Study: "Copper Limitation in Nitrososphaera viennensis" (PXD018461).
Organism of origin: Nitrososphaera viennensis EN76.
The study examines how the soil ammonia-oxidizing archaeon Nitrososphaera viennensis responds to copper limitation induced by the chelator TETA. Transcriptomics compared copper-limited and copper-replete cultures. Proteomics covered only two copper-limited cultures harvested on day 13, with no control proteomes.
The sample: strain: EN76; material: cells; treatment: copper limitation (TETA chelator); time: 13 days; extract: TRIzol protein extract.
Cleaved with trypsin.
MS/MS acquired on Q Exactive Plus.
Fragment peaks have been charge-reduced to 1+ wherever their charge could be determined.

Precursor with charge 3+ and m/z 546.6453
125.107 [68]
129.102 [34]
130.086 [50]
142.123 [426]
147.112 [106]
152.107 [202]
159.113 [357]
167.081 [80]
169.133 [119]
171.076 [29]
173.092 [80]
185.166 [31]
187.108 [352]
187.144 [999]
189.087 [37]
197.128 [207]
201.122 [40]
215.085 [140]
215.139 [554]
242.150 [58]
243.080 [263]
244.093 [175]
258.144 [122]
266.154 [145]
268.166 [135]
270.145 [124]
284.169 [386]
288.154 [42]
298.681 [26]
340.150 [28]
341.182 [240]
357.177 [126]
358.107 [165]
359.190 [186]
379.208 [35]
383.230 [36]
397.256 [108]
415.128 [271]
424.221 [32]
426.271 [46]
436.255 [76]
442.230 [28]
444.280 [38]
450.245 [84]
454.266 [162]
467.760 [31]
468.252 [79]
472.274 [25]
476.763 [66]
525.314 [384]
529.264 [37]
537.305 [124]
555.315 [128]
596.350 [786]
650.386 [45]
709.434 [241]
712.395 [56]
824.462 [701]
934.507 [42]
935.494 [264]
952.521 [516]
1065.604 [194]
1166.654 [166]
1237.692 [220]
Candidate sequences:
1. LTSVATIQDIAGALHK (0.99)
Elemental formula: C72H124N20O23 | Calculated mass: 1636.9148 Da | Explained intensity: 75% | Taxon: Nitrososphaera viennensis | Residues whose order the peaks leave open: L1-T2, S3-V4, G12-A13
Matched peaks:
125.107 [68] = unknown
129.102 [34] = y1-H2O+
130.086 [50] = y1-NH3+
142.123 [426] = unknown
147.112 [106] = y1+
152.107 [202] = unknown
159.113 [357] = internal SV-CO
167.081 [80] = unknown
169.133 [119] = unknown
171.076 [29] = internal TS-H2O
173.092 [80] = internal AT
185.166 [31] = unknown
187.108 [352] = internal SV
187.144 [999] = a2+
189.087 [37] = internal TS
197.128 [207] = b2-H2O+
201.122 [40] = unknown
215.085 [140] = unknown
215.139 [554] = b2+
242.150 [58] = internal IQ
243.080 [263] = unknown
244.093 [175] = internal QD
258.144 [122] = internal SVA
266.154 [145] = unknown
268.166 [135] = unknown
270.145 [124] = internal TSV-H2O
284.169 [386] = y2+
288.154 [42] = internal TSV
298.681 [26] = y6++
340.150 [28] = unknown
341.182 [240] = unknown
357.177 [126] = internal IQD
358.107 [165] = unknown
359.190 [186] = internal TSVA
379.208 [35] = internal GALH
383.230 [36] = b4-H2O+
397.256 [108] = y3+
415.128 [271] = unknown
424.221 [32] = unknown
426.271 [46] = unknown
436.255 [76] = unknown
442.230 [28] = unknown
444.280 [38] = a5+
450.245 [84] = unknown
454.266 [162] = b5-H2O+
467.760 [31] = y9-H2O++
468.252 [79] = y9-NH3++
472.274 [25] = b5+
476.763 [66] = y9++
525.314 [384] = y5+
529.264 [37] = unknown
537.305 [124] = unknown
555.315 [128] = b6-H2O+
596.350 [786] = y6+
650.386 [45] = unknown
709.434 [241] = y7+
712.395 [56] = y14++
824.462 [701] = y8+
934.507 [42] = y9-H2O+
935.494 [264] = y9-NH3+
952.521 [516] = y9+
1065.604 [194] = y10+
1166.654 [166] = y11+
1237.692 [220] = y12+